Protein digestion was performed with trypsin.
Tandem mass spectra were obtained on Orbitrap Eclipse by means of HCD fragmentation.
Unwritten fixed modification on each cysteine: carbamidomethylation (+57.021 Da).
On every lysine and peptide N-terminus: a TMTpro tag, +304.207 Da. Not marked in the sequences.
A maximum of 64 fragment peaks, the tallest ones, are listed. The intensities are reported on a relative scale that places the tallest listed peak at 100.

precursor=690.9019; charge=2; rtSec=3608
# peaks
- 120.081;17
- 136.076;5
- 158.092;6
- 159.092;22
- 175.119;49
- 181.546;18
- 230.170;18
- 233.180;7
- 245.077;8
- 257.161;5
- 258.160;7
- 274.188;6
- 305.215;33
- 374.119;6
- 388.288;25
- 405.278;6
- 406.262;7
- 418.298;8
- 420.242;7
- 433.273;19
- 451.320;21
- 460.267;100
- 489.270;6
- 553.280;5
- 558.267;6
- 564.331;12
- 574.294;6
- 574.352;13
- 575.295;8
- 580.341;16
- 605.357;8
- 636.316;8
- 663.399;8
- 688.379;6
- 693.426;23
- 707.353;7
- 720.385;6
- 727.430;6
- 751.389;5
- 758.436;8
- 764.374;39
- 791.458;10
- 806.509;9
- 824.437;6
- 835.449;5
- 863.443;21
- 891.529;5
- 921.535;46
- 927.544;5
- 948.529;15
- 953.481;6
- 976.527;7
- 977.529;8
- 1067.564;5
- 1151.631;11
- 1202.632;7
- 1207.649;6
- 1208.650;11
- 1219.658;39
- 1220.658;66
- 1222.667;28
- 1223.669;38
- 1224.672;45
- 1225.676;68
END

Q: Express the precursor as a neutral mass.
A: M = (m/z − 1.00728) × 2 = 1379.789 Da.

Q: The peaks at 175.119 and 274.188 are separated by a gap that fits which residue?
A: A gap of 99.069 fits valine (V), residue mass 99.068.

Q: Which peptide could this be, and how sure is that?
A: QFLIDWVR (0.99)

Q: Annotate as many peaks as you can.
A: immonium F 120.081 | y1-NH3 158.092 | immonium W 159.092 | y1 175.119 | y2-NH3 257.161 | y2 274.188 | tag ion 305.215 | a1 405.278 | b1 433.273 | y3 460.267 | int FLID 489.270 | y4-NH3 558.267 | y4 575.295 | b2 580.341 | y5 688.379 | b3 693.426 | b4 806.509 | b5 921.535 | y7 948.529

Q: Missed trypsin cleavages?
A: None present.

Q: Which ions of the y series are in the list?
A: y1, y2, y3, y4, y5 and y7.

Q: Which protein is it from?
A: ATP-dependent RNA helicase DHX29 (Dhx29, Q6PGC1), residues 379 to 386.

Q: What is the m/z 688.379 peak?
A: The annotation at m/z 688.379 is y5, which stands for the last 5 residues (IDWVR), charge 1+.